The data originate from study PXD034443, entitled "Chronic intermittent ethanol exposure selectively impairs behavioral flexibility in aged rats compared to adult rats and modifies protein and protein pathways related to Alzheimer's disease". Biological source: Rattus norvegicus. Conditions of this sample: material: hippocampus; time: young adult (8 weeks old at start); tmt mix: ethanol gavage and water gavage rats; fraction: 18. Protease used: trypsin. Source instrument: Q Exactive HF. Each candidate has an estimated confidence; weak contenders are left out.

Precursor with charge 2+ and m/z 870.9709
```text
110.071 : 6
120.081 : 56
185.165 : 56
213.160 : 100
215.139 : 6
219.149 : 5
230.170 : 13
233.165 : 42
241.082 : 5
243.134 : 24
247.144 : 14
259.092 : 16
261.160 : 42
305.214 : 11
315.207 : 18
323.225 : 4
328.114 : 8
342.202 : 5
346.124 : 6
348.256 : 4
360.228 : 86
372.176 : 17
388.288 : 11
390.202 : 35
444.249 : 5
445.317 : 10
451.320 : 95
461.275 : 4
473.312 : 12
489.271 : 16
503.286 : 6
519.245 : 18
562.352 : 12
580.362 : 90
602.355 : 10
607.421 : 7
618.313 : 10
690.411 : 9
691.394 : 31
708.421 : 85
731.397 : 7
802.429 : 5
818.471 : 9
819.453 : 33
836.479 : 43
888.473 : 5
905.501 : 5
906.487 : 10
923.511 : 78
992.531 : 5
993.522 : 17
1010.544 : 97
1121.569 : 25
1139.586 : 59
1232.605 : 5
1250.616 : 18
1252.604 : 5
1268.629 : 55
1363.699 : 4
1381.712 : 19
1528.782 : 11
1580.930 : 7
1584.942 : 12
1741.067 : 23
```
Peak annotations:
451.320	y1
580.362	y2
708.421	y3
836.479	y4
923.511	y5
1010.544	y6
1139.586	y7
1268.629	y8
1381.712	y9
1528.782	y10
213.160	b2
360.228	b3
473.312	b4
602.355	b5
731.397	b6
562.352	y2-H2O
690.411	y3-H2O
691.394	y3-NH3
818.471	y4-H2O
819.453	y4-NH3
905.501	y5-H2O
906.487	y5-NH3
992.531	y6-H2O
993.522	y6-NH3
1121.569	y7-H2O
1250.616	y8-H2O
1363.699	y9-H2O
185.165	a2
445.317	a4
215.139	LE-CO internal
219.149	VF-CO internal
233.165	FL-CO internal
241.082	EE-H2O internal
243.134	LE internal
247.144	VF internal
259.092	EE internal
261.160	FL internal
328.114	EES-H2O internal
346.124	EES internal
372.176	LEE internal
390.202	FLE internal
489.271	VFLE internal
519.245	FLEE internal
120.081	F immonium
305.214	tag ion
Putative peptide: IVFLEESSQQEK[+304.2071] (prob. 99%)
Formula: C71[13C]7H126N16[15N]2O26 | Theoretical neutral mass: 1739.9266 Da | Precursor mass error: +0.4 ppm | Matched intensity: 90% | Cleavages seen: 10 of 11 | Protein match: Guanine deaminase (Gda, Q9WTT6) | Protein positions: 42-53 | Species: Rattus norvegicus